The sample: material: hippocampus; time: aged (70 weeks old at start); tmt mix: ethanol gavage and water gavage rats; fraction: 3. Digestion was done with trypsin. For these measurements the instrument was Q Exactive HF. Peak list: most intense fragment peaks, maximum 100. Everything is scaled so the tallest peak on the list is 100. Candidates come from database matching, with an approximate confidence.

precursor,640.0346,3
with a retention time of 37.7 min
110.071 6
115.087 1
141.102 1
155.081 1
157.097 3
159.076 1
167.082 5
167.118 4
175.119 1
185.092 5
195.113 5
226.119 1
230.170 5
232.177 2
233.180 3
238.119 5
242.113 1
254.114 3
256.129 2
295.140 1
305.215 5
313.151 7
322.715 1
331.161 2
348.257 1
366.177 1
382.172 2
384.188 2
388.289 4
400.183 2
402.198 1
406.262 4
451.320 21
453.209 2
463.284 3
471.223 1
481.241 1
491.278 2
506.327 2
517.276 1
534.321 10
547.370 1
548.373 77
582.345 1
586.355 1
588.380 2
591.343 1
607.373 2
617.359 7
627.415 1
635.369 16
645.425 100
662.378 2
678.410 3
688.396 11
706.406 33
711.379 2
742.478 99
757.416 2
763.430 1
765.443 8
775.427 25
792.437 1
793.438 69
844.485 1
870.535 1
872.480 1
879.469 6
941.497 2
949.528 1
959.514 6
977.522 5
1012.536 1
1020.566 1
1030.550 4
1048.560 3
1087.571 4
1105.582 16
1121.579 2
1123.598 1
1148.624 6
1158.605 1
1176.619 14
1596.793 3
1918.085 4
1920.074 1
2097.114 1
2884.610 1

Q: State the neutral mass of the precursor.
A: Computed: 1917.082 Da. Method: (m/z − 1.00728) × 3.

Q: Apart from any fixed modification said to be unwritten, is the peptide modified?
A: Yes, it bears a TMTpro tag on the N-terminus and a TMTpro tag on K15.

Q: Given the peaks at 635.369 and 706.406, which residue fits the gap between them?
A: For a gap of 71.037, the match is alanine (A), with residue mass 71.037.

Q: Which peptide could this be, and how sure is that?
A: [TMTpro]-TGATASPSAGAPPPK[TMTpro] (confidence 99%)

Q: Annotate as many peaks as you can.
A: 451.320 [y1+]; 548.373 [y2+]; 645.425 [y3+]; 742.478 [y4+]; 870.535 [y6+]; 406.262 [b1+]; 463.284 [b2+]; 534.321 [b3+]; 635.369 [b4+]; 706.406 [b5+]; 793.438 [b6+]; 977.522 [b8+]; 1048.560 [b9+]; 1105.582 [b10+]; 1176.619 [b11+]; 627.415 [y3-H2O+]; 617.359 [b4-H2O+]; 688.396 [b5-H2O+]; 775.427 [b6-H2O+]; 872.480 [b7-H2O+]; 959.514 [b8-H2O+]; 1030.550 [b9-H2O+]; 1087.571 [b10-H2O+]; 1158.605 [b11-H2O+]; 506.327 [a3+]; 607.373 [a4+]; 678.410 [a5+]; 765.443 [a6+]; 949.528 [a8+]; 1020.566 [a9+]; 1148.624 [a11+]; 1918.085 [prec+]; 157.097 [int(SP-CO)]; 159.076 [int(AS)]; 167.082 [int(SP-H2O)]; 167.118 [int(PP-CO)]; 185.092 [int(SP)]; 195.113 [int(PP)]; 226.119 [int(GAP)]; 238.119 [int(ASP-H2O)]; 256.129 [int(ASP)]; 313.151 [int(PSAG)]; 331.161 [int(ATAS)]; 384.188 [int(PSAGA)]; 481.241 [int(PSAGAP)]; 305.215 [cleaved tag]

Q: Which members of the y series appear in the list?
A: y1, y2, y3, y4 and y6.

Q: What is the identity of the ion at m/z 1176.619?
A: The ion b11+ gives the peak at m/z 1176.619; it corresponds to the first 11 residues (TGATASPSAGA), charge 1+.

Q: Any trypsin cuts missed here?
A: It has none.

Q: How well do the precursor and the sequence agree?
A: With a calculated m/z of 640.0345, the error comes to +0.2 ppm.